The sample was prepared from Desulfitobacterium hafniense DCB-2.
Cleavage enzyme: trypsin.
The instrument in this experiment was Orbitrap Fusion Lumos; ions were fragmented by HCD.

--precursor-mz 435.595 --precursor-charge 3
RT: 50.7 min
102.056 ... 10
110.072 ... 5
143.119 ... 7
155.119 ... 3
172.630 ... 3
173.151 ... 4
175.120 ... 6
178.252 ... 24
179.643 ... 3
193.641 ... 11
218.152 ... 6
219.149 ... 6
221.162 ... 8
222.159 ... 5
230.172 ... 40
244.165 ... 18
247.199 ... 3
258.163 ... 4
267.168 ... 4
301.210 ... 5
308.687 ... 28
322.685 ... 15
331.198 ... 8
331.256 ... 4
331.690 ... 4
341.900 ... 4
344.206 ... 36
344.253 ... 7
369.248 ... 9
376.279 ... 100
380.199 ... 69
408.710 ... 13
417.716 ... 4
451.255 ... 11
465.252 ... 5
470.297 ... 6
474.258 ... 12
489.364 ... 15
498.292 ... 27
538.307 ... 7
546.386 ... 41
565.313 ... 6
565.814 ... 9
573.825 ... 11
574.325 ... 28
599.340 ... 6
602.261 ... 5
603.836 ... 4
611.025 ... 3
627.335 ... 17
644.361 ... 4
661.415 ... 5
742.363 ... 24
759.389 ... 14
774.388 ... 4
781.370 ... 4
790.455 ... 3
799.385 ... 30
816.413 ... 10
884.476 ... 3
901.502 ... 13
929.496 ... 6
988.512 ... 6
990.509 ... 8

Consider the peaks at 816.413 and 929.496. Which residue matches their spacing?
Gap: 113.083 | Match: leucine or isoleucine (L/I) | Residue mass: 113.084

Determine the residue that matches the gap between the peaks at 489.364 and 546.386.
Peak-to-peak difference 57.022; matches glycine (G), residue mass 57.021.

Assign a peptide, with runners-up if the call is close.
1. [TMT6plex]-REEDGIK[TMT6plex] (0.99)

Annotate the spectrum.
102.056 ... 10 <imm(E)>
110.072 ... 5 <none>
143.119 ... 7 <none>
155.119 ... 3 <none>
172.630 ... 3 <none>
173.151 ... 4 <none>
175.120 ... 6 <none>
178.252 ... 24 <none>
179.643 ... 3 <none>
193.641 ... 11 <b1^2>
218.152 ... 6 <none>
219.149 ... 6 <none>
221.162 ... 8 <none>
222.159 ... 5 <none>
230.172 ... 40 <whole tag>
244.165 ... 18 <none>
247.199 ... 3 <none>
258.163 ... 4 <b2^2>
267.168 ... 4 <none>
301.210 ... 5 <none>
308.687 ... 28 <none>
322.685 ... 15 <b3^2>
331.198 ... 8 <none>
331.256 ... 4 <none>
331.690 ... 4 <none>
341.900 ... 4 <none>
344.206 ... 36 <none>
344.253 ... 7 <none>
369.248 ... 9 <none>
376.279 ... 100 <y1>
380.199 ... 69 <b4^2>
408.710 ... 13 <b5^2>
417.716 ... 4 <none>
451.255 ... 11 <none>
465.252 ... 5 <b6^2>
470.297 ... 6 <none>
474.258 ... 12 <none>
489.364 ... 15 <y2>
498.292 ... 27 <b2-NH3>
538.307 ... 7 <none>
546.386 ... 41 <y3>
565.313 ... 6 <none>
565.814 ... 9 <none>
573.825 ... 11 <none>
574.325 ... 28 <none>
599.340 ... 6 <none>
602.261 ... 5 <none>
603.836 ... 4 <none>
611.025 ... 3 <none>
627.335 ... 17 <b3-NH3>
644.361 ... 4 <b3>
661.415 ... 5 <y4>
742.363 ... 24 <b4-NH3>
759.389 ... 14 <b4>
774.388 ... 4 <none>
781.370 ... 4 <none>
790.455 ... 3 <y5>
799.385 ... 30 <b5-NH3>
816.413 ... 10 <b5>
884.476 ... 3 <none>
901.502 ... 13 <a6>
929.496 ... 6 <b6>
988.512 ... 6 <none>
990.509 ... 8 <none>

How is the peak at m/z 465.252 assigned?
m/z 465.252 is identified as b6^2, representing the first 6 residues (REEDGI), charge 2+.